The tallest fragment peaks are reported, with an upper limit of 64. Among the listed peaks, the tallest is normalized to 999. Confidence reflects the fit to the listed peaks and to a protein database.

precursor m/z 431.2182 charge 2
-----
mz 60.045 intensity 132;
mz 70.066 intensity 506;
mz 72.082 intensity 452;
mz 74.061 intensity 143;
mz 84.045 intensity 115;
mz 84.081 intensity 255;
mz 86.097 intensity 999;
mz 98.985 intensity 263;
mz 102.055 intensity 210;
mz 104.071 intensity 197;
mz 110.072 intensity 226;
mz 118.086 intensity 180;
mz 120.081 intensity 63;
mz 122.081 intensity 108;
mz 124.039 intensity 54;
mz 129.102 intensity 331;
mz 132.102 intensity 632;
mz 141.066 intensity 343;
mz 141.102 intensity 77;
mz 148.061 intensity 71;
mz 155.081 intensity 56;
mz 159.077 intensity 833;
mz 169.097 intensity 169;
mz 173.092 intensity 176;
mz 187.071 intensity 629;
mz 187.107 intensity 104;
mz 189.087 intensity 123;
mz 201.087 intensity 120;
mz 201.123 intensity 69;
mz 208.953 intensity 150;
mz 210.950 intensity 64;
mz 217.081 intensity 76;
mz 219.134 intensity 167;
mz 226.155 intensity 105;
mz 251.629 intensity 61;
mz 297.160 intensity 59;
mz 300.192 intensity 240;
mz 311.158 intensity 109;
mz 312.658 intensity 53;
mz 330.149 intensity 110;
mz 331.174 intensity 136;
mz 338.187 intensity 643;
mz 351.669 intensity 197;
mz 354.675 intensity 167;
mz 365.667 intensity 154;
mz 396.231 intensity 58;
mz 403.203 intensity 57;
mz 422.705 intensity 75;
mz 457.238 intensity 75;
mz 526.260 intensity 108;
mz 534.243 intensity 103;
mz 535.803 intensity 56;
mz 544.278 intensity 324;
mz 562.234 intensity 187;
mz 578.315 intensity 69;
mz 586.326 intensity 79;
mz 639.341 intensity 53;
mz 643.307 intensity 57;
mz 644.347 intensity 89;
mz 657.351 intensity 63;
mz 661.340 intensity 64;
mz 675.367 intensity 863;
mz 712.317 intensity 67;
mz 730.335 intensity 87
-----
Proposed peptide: AEHSHPAL, probability 70%
Assigned peaks:
-----
mz 60.045 intensity 132 assignment immonium S;
mz 70.066 intensity 506 assignment immonium P;
mz 72.082 intensity 452 assignment ?;
mz 74.061 intensity 143 assignment ?;
mz 84.045 intensity 115 assignment immonium E-H2O;
mz 84.081 intensity 255 assignment ?;
mz 86.097 intensity 999 assignment immonium L/I;
mz 98.985 intensity 263 assignment ?;
mz 102.055 intensity 210 assignment immonium E;
mz 104.071 intensity 197 assignment ?;
mz 110.072 intensity 226 assignment immonium H;
mz 118.086 intensity 180 assignment ?;
mz 120.081 intensity 63 assignment ?;
mz 122.081 intensity 108 assignment ?;
mz 124.039 intensity 54 assignment ?;
mz 129.102 intensity 331 assignment ?;
mz 132.102 intensity 632 assignment y1;
mz 141.066 intensity 343 assignment ?;
mz 141.102 intensity 77 assignment ?;
mz 148.061 intensity 71 assignment ?;
mz 155.081 intensity 56 assignment ?;
mz 159.077 intensity 833 assignment ?;
mz 169.097 intensity 169 assignment ?;
mz 173.092 intensity 176 assignment a2;
mz 187.071 intensity 629 assignment ?;
mz 187.107 intensity 104 assignment ?;
mz 189.087 intensity 123 assignment ?;
mz 201.087 intensity 120 assignment b2;
mz 201.123 intensity 69 assignment ?;
mz 208.953 intensity 150 assignment ?;
mz 210.950 intensity 64 assignment ?;
mz 217.081 intensity 76 assignment ?;
mz 219.134 intensity 167 assignment ?;
mz 226.155 intensity 105 assignment ?;
mz 251.629 intensity 61 assignment ?;
mz 297.160 intensity 59 assignment ?;
mz 300.192 intensity 240 assignment y3;
mz 311.158 intensity 109 assignment ?;
mz 312.658 intensity 53 assignment ?;
mz 330.149 intensity 110 assignment b6(2+);
mz 331.174 intensity 136 assignment y6(2+);
mz 338.187 intensity 643 assignment ?;
mz 351.669 intensity 197 assignment ?;
mz 354.675 intensity 167 assignment ?;
mz 365.667 intensity 154 assignment b7(2+);
mz 396.231 intensity 58 assignment ?;
mz 403.203 intensity 57 assignment ?;
mz 422.705 intensity 75 assignment prec-NH3(2+);
mz 457.238 intensity 75 assignment ?;
mz 526.260 intensity 108 assignment ?;
mz 534.243 intensity 103 assignment a5;
mz 535.803 intensity 56 assignment ?;
mz 544.278 intensity 324 assignment ?;
mz 562.234 intensity 187 assignment b5;
mz 578.315 intensity 69 assignment ?;
mz 586.326 intensity 79 assignment ?;
mz 639.341 intensity 53 assignment ?;
mz 643.307 intensity 57 assignment ?;
mz 644.347 intensity 89 assignment ?;
mz 657.351 intensity 63 assignment ?;
mz 661.340 intensity 64 assignment y6;
mz 675.367 intensity 863 assignment ?;
mz 712.317 intensity 67 assignment b7-H2O;
mz 730.335 intensity 87 assignment ?
-----

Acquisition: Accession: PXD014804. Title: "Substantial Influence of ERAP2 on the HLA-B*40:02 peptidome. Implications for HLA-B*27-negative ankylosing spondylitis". The sample is from Homo sapiens. Experimental condition: strain: HMy2.C1R transfected with HLA-B*40:02; material: B lymphoblastoid cells; extract: HLA class I-bound peptides (W6/32 immunoaffinity, acid elution). Proteolytic digestion was not part of the sample preparation. Fragmentation: HCD; instrument: Q Exactive.